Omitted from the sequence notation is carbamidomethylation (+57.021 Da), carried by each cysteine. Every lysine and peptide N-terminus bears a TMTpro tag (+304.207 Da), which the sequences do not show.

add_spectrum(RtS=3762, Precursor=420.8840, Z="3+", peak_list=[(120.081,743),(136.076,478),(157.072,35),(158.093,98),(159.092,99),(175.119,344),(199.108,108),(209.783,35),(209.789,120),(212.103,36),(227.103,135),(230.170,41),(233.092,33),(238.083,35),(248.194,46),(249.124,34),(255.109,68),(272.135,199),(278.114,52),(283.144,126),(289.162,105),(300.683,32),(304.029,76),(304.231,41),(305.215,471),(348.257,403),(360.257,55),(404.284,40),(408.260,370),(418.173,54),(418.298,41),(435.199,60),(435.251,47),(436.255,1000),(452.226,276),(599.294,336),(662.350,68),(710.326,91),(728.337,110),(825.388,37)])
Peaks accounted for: y(1) +R at 175.119, y(2) +N at 289.162, y(3) +Y at 452.226, y(4) +F at 599.294, y(5) +E at 728.337, y(6) +P at 825.388, b(1) +M at 436.255, b(3) +PE at 662.350, y(1)-NH3 at 158.093, y(2)-NH3 at 272.135, y(3)-NH3 at 435.199, y(5)-H2O at 710.326, a(1) at 408.260, internal-PE-CO at 199.108, internal-PE at 227.103, internal-YN at 278.114, imm F at 120.081, imm Y at 136.076, cleaved tag at 305.215
Suggested sequence: MPEFYNR, 0.99
Formula: C51[13C]7H86N12[15N]2O15S
Theoretical neutral mass: 1259.6293 Da
Error: +0.7 ppm

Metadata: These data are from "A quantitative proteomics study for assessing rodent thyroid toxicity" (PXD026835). The sample analysed here came from Rattus norvegicus. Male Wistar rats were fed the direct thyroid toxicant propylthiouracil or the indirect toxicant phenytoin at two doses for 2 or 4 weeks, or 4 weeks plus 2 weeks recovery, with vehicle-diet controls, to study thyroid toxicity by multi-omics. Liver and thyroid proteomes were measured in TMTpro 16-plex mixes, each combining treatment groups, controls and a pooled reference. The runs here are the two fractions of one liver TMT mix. Recorded for this sample: strain: Wistar (RjHan:WI), male; material: liver; fraction: 1. Peptides were generated by digestion with trypsin. Precursors were fragmented using HCD; instrument: Q Exactive HF.